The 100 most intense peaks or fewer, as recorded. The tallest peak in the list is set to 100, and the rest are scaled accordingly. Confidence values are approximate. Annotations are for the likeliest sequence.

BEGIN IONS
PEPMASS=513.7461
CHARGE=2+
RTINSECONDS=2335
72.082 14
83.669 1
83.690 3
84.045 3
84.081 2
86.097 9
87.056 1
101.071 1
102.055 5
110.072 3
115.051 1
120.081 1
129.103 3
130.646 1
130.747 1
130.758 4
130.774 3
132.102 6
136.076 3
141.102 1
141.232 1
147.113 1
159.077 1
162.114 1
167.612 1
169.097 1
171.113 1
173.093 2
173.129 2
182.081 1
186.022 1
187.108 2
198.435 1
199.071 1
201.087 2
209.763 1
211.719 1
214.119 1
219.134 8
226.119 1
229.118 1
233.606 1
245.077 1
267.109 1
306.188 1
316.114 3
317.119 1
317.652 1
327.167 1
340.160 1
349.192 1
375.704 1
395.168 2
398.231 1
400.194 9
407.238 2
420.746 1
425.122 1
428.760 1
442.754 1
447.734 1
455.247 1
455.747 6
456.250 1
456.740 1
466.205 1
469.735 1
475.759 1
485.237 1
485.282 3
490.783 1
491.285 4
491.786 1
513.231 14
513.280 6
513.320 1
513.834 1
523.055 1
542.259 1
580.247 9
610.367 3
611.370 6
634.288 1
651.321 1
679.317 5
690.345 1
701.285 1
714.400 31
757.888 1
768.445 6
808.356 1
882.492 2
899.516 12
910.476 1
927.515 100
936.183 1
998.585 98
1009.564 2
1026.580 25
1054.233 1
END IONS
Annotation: y1 at 132.102; y2 at 219.134; b2 at 267.109; b3 at 395.168; b4 at 466.205; b4 2+ at 233.606; b5 at 580.247; b6 at 679.317; b6 2+ at 340.160; b7 at 808.356; a6 at 651.321; imm(V) at 72.082; imm(E-H2O) at 84.045; imm(L/I) at 86.097; imm(N) at 87.056; imm(Q) at 101.071; imm(E) at 102.055; imm(H) at 110.072
Plausible peptides: {"HEQANVESL": "90%"}
Elemental formula: C42H67N13O17
Calculated monoisotopic mass: 1025.4778 Da
Mass error: -0.1 ppm
Bonds covered: 7 of 8
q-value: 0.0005

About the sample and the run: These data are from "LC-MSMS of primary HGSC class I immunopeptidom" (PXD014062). The analysed material came from Homo sapiens. Sample conditions: material: ovarian tumor tissue; clinical group: high-grade serous ovarian carcinoma; extract: MHC class I immunoprecipitated peptides (W6/32). Protease treatment was omitted before the peptides were measured. The peptides were measured on Q Exactive HF.